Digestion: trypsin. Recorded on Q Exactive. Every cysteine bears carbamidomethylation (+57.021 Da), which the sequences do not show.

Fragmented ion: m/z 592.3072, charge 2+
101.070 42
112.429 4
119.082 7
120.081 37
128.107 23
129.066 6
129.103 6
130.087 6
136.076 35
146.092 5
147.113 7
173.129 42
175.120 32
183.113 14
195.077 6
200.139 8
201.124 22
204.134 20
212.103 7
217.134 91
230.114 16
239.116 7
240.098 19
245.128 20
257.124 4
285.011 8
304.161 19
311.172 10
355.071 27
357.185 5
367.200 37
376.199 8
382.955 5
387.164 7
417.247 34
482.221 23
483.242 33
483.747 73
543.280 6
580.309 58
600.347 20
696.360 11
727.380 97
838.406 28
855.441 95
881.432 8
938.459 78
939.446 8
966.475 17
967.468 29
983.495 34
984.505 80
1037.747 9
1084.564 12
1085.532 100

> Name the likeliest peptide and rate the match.
VTQQFYLER, almost certain

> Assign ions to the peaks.
101.070 -> Q immonium; 120.081 -> F immonium; 136.076 -> Y immonium; 173.129 -> a2; 175.120 -> y1; 183.113 -> b2-18; 201.124 -> b2; 212.103 -> internal TQ-18; 230.114 -> internal TQ; 257.124 -> internal QQ; 304.161 -> y2; 311.172 -> b3-18; 417.247 -> y3; 483.242 -> y7-18^2; 580.309 -> y4; 727.380 -> y5; 838.406 -> y6-17; 855.441 -> y6; 966.475 -> y7-17; 983.495 -> y7